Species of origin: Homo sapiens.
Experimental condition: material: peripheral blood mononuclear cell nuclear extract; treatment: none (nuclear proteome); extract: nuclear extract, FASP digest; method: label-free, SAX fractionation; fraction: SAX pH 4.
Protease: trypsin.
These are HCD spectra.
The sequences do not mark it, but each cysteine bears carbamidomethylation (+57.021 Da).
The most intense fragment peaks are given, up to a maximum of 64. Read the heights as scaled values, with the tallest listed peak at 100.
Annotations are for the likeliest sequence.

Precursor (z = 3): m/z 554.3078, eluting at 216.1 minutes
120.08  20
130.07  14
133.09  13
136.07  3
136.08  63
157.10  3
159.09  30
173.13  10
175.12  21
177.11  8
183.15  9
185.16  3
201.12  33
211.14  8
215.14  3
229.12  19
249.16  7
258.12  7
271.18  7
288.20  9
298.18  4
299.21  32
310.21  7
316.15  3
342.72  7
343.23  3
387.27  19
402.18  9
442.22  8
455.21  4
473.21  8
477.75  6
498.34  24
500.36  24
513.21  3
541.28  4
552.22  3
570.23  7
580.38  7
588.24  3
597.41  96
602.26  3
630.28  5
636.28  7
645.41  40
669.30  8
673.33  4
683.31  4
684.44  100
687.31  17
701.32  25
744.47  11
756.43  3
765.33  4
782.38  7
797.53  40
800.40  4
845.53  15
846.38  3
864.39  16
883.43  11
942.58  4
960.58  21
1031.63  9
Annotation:
175.12	y1
288.20	y2
387.27	y3
500.36	y4
597.41	y5
299.21	y5^2+
684.44	y6
342.72	y6^2+
797.53	y7
960.58	y8
1031.63	y9
229.12	b2
316.15	b3
630.28	b6
701.32	b7
864.39	b8
271.18	y2-17
580.38	y5-17
942.58	y8-18
683.31	b7-18
846.38	b8-18
201.12	a2
673.33	a7
183.15	int PL-28
211.14	int PL
258.12	int AW
298.18	int LSP
310.21	int PLV
402.18	int SGAW
136.08	Imm-Y
159.09	Imm-W
Top candidate: VESGAWAYLSPLVLR
How sure: confident
PTMs: none
Monoisotopic mass: 1659.8984 Da
Error: +1.9 ppm
Share of listed intensity explained: 69%
Bond coverage: 11 of 14
Protein: DENN domain-containing protein 4B (DENND4B, O75064)
Location: 1259-1273
Precursor neutral mass: 1659.902 Da
Order not shown by the fragments: V1-E2, G4-W6